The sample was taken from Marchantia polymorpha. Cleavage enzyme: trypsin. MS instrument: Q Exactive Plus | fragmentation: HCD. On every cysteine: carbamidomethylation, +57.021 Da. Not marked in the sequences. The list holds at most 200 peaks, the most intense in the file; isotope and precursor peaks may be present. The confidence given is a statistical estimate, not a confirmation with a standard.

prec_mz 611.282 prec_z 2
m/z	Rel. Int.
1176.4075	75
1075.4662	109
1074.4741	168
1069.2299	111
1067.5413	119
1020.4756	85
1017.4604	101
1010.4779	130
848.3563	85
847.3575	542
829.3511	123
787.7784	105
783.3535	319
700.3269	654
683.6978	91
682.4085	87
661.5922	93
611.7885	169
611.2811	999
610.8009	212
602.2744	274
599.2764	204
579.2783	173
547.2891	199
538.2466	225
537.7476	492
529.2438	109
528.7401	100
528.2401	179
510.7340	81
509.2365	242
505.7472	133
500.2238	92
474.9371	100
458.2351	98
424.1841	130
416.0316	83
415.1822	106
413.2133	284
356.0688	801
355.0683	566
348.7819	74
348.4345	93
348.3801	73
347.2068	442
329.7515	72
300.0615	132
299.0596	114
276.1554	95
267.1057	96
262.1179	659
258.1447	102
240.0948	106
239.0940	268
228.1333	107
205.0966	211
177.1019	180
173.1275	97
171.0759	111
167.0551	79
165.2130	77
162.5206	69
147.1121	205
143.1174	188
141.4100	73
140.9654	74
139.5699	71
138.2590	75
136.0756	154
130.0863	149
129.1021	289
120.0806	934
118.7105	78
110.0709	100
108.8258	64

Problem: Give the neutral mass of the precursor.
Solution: Mass (neutral) 1220.549 Da, computed as (m/z − 1.00728) × 2.

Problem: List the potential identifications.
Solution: FGGLM(ox)TADHEK, probability 99%

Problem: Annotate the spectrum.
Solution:
611.2811 → precursor^2
120.0806 → immonium F
262.1179 → b3
700.3269 → y6
847.3575 → y7
537.7476 → y10^2
129.1021 → y1-18
413.2133 → y3
602.2744 → precursor-18^2
509.2365 → y9^2
538.2466 → y10^2 isotope
205.0966 → b2
147.1121 → y1
599.2764 → y5
177.1019 → a2
528.2401 → y4
579.2783 → precursor-64^2
611.7885 → precursor^2 isotope
1074.4741 → y10
130.0863 → y1-17
505.7472 → y10-64^2
424.1841 → y7^2
829.3511 → y7-18
529.2438 → y4 isotope
228.1333 → int. GGL
415.1822 → y7-18^2
258.1447 → y2-18
1017.4604 → y9
110.0709 → immonium H
458.2351 → b5-64
267.1057 → int. HE
276.1554 → y2
500.2238 → y9-18^2
848.3563 → y7 isotope

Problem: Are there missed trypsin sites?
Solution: No, none.

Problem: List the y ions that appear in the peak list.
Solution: y1, y2, y3, y4, y5, y6, y7, y9 and y10.

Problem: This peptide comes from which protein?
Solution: Cullin-associated NEDD8-dissociated protein 1 (Mp_1g02440, A0AAF6AKQ6), residues 160 to 170; number of other genes with the same peptide: 1.